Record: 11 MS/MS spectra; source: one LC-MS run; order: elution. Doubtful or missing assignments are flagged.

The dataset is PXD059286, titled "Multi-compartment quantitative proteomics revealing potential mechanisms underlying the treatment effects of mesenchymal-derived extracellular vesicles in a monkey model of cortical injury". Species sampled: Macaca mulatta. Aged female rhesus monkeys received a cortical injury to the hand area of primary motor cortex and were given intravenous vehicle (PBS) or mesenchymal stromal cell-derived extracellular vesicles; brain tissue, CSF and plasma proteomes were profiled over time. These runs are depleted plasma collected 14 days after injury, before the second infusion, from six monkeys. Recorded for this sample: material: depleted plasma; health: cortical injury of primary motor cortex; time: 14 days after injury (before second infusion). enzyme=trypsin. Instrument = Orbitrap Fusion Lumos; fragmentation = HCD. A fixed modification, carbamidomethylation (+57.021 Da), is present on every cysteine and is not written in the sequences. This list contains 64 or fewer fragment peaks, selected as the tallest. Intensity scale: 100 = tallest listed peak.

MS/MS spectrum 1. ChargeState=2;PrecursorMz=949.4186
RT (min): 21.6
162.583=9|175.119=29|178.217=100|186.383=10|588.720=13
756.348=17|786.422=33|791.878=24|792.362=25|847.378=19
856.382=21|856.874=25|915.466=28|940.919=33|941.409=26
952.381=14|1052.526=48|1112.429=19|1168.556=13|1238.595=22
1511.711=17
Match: ADEAGSEADHEGTHSTKR
Probability correct: 90%
Chemical formula: C74H116N26O33 | Precursor error: +1.5 ppm | Precursor neutral mass: 1896.823 Da | Peptide ends: one end was not made by the enzyme
Identified fragments: {"175.12": "y1", "756.35": "y14 2+", "786.42": "y7", "791.88": "y15 2+", "847.38": "y16-H2O 2+", "856.38": "y16 2+", "915.47": "y8", "940.92": "prec-NH3 2+", "1052.53": "y9", "1112.43": "b11", "1238.60": "y11", "1511.71": "y14"}

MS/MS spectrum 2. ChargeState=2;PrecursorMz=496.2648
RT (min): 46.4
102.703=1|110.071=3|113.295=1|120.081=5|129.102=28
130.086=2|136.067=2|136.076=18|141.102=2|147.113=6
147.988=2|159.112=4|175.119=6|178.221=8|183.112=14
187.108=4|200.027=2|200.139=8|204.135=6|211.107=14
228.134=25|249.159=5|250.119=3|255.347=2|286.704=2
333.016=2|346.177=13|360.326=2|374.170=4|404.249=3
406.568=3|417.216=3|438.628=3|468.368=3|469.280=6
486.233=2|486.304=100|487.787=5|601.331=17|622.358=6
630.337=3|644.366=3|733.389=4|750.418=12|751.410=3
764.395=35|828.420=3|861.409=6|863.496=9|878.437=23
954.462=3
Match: LNYDPTIR
Probability correct: 99%
Chemical formula: C44H70N12O14 | Precursor error: +1.6 ppm | Precursor neutral mass: 990.515 Da
Identified fragments: {"136.08": "imm(Y)", "175.12": "y1", "200.14": "a2", "211.11": "b2-NH3", "228.13": "b2", "374.17": "b3-NH3", "469.28": "y4-NH3", "486.30": "y4", "601.33": "y5", "764.40": "y6", "861.41": "y7-NH3", "878.44": "y7"}

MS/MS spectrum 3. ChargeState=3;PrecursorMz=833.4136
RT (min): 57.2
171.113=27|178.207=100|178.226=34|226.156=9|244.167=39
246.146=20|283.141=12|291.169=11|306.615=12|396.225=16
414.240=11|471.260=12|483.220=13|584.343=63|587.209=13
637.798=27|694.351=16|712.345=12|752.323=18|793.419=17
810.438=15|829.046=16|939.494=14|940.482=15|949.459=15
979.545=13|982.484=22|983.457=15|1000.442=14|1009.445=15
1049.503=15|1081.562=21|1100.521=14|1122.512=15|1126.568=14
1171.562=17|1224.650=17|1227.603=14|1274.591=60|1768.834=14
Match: QWTN[Ammonia-loss]KAVGDKLPECEAVCGKPK
Probability correct: 20%
Alternatives: Q[Ammonia-loss]WTNKAVGDKLPECEAVCGKPK [10%]
Precursor neutral mass: 2497.219 Da
Identified fragments (best match): {"226.16": "y2-H2O", "244.17": "y2", "396.23": "internal N[Ammonia-loss]KAV", "414.24": "internal GDKL", "483.22": "b9-H2O 2+", "637.80": "y11 2+", "694.35": "y12 2+", "712.35": "b6", "983.46": "b9", "1224.65": "b11", "1274.59": "y11"}

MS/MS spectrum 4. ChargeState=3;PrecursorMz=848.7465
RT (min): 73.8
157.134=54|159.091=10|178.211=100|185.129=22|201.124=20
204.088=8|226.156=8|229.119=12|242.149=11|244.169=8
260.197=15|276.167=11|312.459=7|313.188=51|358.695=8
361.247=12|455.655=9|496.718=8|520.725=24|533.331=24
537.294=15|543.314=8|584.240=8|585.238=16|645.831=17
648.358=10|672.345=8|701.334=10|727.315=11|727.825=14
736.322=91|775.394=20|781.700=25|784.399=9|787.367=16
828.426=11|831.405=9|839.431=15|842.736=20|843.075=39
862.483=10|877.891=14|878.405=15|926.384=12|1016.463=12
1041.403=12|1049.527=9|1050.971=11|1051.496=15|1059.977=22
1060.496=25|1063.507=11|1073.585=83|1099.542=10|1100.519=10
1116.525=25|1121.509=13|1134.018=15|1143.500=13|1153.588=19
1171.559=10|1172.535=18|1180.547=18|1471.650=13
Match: AIQLSYNPDESSKPNTIDTATLK plus a potassium ion in place of a proton (+37.956 Da), site not determined
Probability correct: 40%
Precursor neutral mass: 2543.218 Da
Identified fragments: {"157.13": "a2", "185.13": "b2", "201.12": "internal LS", "226.16": "internal KP", "229.12": "internal ID", "242.15": "internal IQ", "260.20": "y2", "313.19": "b3", "361.25": "y3", "533.33": "y5", "537.29": "y10 2+", "648.36": "y6", "727.32": "b13-H2O 2+", "727.83": "b13-NH3 2+", "736.32": "b13 2+", "787.37": "y21 3+", "842.74": "prec-H2O 3+", "843.08": "prec-NH3 3+", "862.48": "y8", "1016.46": "y18 2+", "1050.97": "y19-H2O 2+", "1059.98": "y19 2+", "1073.59": "y10", "1116.53": "y20 2+", "1134.02": "b21-H2O 2+", "1171.56": "y21-H2O 2+", "1180.55": "y21 2+", "1471.65": "b13"}

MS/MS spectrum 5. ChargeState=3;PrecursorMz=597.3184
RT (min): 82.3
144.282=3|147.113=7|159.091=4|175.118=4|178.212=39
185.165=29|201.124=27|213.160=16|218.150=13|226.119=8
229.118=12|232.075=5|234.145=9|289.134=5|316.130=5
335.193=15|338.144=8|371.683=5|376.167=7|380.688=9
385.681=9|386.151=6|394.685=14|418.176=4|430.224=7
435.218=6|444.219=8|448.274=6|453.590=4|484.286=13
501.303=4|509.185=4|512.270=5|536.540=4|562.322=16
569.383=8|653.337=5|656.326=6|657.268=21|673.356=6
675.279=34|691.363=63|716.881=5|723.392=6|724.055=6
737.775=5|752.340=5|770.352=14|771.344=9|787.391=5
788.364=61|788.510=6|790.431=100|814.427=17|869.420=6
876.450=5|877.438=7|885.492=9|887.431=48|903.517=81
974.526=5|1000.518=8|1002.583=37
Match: CKSPN[Deamidated]SIVIVENLTSK
Probability correct: 95%
Chemical formula: C76H132N20O27S | Precursor error: +2.4 ppm | Precursor neutral mass: 1788.933 Da
Identified fragments: {"147.11": "y1", "185.17": "internal IV-CO", "201.12": "internal SI", "213.16": "internal IV", "229.12": "internal VE", "234.15": "y2", "289.13": "b2", "335.19": "y3", "338.14": "b6 2+", "376.17": "b3", "385.68": "b7-H2O 2+", "394.69": "b7 2+", "435.22": "b8-H2O 2+", "444.22": "b8 2+", "448.27": "y4", "512.27": "internal PN[Deamidated]SIV", "562.32": "y5", "657.27": "b6-H2O", "673.36": "y6-H2O", "675.28": "b6", "691.36": "y6", "770.35": "b7-H2O", "788.36": "b7", "790.43": "y7", "869.42": "b8-H2O", "887.43": "b8", "903.52": "y8", "1000.52": "b9", "1002.58": "y9"}

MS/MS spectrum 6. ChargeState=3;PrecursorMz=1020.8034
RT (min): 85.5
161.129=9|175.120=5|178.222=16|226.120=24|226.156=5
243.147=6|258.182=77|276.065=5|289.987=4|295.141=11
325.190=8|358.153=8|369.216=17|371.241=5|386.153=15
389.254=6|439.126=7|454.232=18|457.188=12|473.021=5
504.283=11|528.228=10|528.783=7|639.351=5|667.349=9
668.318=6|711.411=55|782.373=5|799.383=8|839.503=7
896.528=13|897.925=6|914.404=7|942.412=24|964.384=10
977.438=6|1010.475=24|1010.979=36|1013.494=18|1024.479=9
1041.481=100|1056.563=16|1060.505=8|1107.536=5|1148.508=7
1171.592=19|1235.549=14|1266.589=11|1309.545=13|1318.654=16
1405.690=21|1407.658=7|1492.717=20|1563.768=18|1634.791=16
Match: no reliable match
Precursor neutral mass: 3059.388 Da

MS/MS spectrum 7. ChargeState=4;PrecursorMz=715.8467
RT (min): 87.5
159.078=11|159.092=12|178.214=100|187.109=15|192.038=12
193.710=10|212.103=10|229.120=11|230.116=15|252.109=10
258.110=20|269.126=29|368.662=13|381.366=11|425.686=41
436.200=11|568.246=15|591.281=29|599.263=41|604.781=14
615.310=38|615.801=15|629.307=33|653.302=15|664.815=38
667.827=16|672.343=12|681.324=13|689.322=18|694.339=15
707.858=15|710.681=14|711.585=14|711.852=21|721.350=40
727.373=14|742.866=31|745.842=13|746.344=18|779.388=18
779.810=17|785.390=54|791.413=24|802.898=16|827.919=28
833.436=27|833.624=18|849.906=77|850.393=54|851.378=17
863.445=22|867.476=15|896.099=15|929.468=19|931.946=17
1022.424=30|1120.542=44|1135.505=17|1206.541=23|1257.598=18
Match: SSTSPD[Dehydrated]RIFFHLNAVALGDGGHYTCR
Probability correct: 25%
Alternatives: SSTS[Dehydrated]PDRIFFHLNAVALGDGGHYTCR [20%]; S[Dehydrated]STSPDRIFFHLNAVALGDGGHYTCR [15%]; SS[Dehydrated]TSPDRIFFHLNAVALGDGGHYTCR [15%]
Precursor neutral mass: 2859.358 Da
Identified fragments (best match): {"252.11": "internal GGH", "258.11": "b3-H2O", "368.66": "y5 2+", "425.69": "y7 2+", "436.20": "y3", "568.25": "y10 2+", "599.26": "y4", "629.31": "b11 2+", "653.30": "y12 2+", "711.59": "prec-NH3 4+", "742.87": "b13 2+", "745.84": "y14 2+", "746.34": "y14 2+ isotope", "827.92": "b15 2+", "863.45": "b16 2+", "896.10": "b25 3+", "1022.42": "y9", "1120.54": "b10", "1135.51": "y10", "1206.54": "y11", "1257.60": "b11"}

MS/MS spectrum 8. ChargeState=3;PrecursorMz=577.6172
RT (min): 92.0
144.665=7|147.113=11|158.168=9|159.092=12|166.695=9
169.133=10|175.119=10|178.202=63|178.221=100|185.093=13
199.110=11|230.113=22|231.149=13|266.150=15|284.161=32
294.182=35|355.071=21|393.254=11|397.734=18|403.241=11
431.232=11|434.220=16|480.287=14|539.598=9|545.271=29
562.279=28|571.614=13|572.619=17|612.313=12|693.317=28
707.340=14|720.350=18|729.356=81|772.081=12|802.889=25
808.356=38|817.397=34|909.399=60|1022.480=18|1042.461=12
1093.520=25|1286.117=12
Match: PPEWKALTDMQQMR
Probability correct: 99%
Chemical formula: C75H119N21O22S2 | Precursor error: +1.0 ppm | Precursor neutral mass: 1729.830 Da | Peptide ends: one end was not made by the enzyme
Identified fragments: {"159.09": "imm(W)", "175.12": "y1", "434.22": "y3", "545.27": "y13 3+", "562.28": "y4", "571.61": "prec-H2O 3+", "612.31": "internal PEWKA", "693.32": "y5", "808.36": "y6", "817.40": "y13 2+", "909.40": "y7", "1022.48": "y8", "1093.52": "y9"}

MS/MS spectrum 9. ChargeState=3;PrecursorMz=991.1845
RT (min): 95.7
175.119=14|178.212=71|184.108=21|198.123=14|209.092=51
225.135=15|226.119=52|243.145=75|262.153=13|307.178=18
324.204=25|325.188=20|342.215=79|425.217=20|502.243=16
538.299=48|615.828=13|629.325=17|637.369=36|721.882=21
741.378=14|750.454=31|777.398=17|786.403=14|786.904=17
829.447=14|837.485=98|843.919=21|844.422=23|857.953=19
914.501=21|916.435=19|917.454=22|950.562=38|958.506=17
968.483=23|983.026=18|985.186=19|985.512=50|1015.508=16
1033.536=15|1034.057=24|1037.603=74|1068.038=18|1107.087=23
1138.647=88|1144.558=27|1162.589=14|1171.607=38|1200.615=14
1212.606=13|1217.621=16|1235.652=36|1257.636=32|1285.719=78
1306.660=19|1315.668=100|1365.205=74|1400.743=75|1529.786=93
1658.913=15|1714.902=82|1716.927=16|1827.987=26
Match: not identified
Precursor neutral mass: 2970.532 Da

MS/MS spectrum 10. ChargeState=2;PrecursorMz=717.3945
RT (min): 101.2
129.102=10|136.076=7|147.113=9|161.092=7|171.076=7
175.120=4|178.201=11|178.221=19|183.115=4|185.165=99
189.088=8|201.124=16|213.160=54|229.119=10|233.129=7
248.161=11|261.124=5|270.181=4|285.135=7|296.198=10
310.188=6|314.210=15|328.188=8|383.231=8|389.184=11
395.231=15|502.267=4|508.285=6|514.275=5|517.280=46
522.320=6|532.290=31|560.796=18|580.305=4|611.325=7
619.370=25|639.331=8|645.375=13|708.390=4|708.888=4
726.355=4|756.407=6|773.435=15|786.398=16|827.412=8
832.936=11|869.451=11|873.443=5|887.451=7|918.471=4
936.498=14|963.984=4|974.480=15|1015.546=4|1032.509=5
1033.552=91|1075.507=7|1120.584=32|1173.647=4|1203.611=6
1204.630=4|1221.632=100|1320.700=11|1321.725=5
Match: IVTSPYQIHFTK
Probability correct: 99%
Chemical formula: C68H104N16O18 | Precursor error: +2.1 ppm | Precursor neutral mass: 1432.774 Da | Peptide ends: one end was not made by the enzyme
Identified fragments: {"129.10": "y1-H2O", "136.08": "imm(Y)", "147.11": "y1", "161.09": "internal TS-CO", "171.08": "internal TS-H2O", "183.12": "internal VT-H2O", "185.17": "a2", "189.09": "internal TS", "201.12": "internal VT", "213.16": "b2", "233.13": "internal PY-CO", "248.16": "y2", "261.12": "internal PY", "285.14": "internal HF", "296.20": "b3-H2O", "314.21": "b3", "383.23": "b4-H2O", "389.18": "internal PYQ", "395.23": "y3", "502.27": "internal PYQI", "514.28": "y4-H2O", "517.28": "y8 2+", "532.29": "y4", "560.80": "y9 2+", "611.33": "y10 2+", "639.33": "internal PYQIH", "645.38": "y5", "708.39": "prec-H2O 2+", "708.89": "prec-NH3 2+", "756.41": "y6-NH3", "773.44": "y6", "786.40": "internal PYQIHF", "936.50": "y7", "1015.55": "y8-H2O", "1033.55": "y8", "1120.58": "y9", "1203.61": "y10-H2O", "1221.63": "y10", "1320.70": "y11"}

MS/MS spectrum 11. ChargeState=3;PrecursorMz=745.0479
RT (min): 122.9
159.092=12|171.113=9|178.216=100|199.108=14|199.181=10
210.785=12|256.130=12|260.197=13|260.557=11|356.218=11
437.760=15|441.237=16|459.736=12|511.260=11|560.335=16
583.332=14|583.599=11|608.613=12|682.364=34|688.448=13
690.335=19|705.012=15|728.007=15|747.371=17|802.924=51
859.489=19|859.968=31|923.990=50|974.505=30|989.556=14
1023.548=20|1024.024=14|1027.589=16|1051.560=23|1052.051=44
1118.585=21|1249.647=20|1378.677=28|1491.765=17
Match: no confident match
Precursor neutral mass: 2232.122 Da